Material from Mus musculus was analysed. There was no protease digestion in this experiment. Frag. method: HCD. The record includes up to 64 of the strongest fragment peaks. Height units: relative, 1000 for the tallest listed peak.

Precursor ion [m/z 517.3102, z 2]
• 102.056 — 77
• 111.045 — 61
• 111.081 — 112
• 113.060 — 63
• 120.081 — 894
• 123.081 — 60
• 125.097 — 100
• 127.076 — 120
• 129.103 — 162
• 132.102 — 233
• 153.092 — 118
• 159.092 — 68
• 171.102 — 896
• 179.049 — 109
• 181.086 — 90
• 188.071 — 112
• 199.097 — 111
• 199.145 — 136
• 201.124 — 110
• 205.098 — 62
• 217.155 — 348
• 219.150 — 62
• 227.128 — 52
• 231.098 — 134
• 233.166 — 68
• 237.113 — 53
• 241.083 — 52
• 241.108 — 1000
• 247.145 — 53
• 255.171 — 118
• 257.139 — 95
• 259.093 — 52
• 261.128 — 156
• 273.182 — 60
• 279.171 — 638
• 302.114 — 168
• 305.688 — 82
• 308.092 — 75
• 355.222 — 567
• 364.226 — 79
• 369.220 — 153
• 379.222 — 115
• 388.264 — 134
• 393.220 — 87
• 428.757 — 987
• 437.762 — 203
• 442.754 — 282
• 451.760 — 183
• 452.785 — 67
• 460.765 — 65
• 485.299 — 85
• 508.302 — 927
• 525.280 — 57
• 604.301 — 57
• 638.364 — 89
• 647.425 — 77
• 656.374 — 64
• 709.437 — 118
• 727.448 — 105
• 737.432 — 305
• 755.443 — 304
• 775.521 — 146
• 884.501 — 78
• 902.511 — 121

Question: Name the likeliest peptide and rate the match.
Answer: EEKRLVFL (prob. 99%)

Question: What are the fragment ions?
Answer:
m/z 102.056: a(1)
m/z 120.081: Imm-F
m/z 132.102: y(1)
m/z 219.150: internal VF-CO
m/z 231.098: a(2)
m/z 241.083: b(2)-H2O
m/z 247.145: internal VF
m/z 259.093: b(2)
m/z 279.171: y(2)
m/z 369.220: b(6)-H2O^2
m/z 388.264: y(6)^2
m/z 442.754: b(7)-H2O^2
m/z 451.760: b(7)^2
m/z 452.785: y(7)^2
m/z 508.302: prec-H2O^2
m/z 525.280: b(4)-H2O
m/z 638.364: b(5)-H2O
m/z 647.425: y(5)
m/z 656.374: b(5)
m/z 727.448: a(6)
m/z 737.432: b(6)-H2O
m/z 755.443: b(6)
m/z 775.521: y(6)
m/z 884.501: b(7)-H2O
m/z 902.511: b(7)

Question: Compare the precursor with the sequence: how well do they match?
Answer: Error in ppm: +8.8 (calculated m/z 517.3057).

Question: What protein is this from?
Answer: Protein kinase C and casein kinase substrate in neurons protein 1 (Pacsin1, Q61644), residues 235 to 242.